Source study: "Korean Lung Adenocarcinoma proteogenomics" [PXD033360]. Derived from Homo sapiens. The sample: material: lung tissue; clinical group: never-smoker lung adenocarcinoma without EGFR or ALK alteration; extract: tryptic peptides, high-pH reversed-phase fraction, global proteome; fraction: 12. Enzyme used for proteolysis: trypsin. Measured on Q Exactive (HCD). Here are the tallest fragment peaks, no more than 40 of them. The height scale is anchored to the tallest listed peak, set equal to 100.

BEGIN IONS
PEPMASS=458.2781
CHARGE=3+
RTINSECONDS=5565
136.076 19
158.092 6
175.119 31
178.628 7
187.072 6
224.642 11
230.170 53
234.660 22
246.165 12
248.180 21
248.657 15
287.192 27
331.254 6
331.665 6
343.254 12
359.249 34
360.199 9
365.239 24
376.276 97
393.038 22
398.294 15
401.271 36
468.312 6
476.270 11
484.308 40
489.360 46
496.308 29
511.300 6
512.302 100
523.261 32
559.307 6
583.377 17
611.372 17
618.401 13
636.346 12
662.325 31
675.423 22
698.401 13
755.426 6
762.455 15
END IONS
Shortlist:
1) [TMT6plex]-GPQVSGELK[TMT6plex] (99%)
PTMs: a TMT 6/10/11-plex tag on the N-terminus and a TMT 6/10/11-plex tag on K9 | Molecular formula: C55[13C]8H107N13[15N]2O18 | Monoisotopic mass: 1371.8128 Da | Precursor mass error: -0.2 ppm | Intensity explained: 55% | Cleavages seen: 7 of 8 | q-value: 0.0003 | Protein match: Neuroblast differentiation-associated protein AHNAK (AHNAK, Q09666) | Protein positions: 5426-5434 | Measured neutral mass: 1371.812 Da | Residues the ladder does not order: P2-Q3
Matched peaks: y1 +K[TMT6plex] at 376.276; y2 +L at 489.360; y3 +E at 618.401; y4 +G at 675.423; y5 +S at 762.455; b1 +[TMT6plex]-G at 287.192; b3 +PQ at 512.302; b4 +V at 611.372; b5 +S at 698.401; b6 +G at 755.426; y1-NH3 at 359.249; a3 at 484.308; a4 at 583.377; int. GE at 187.072; intact tag at 230.170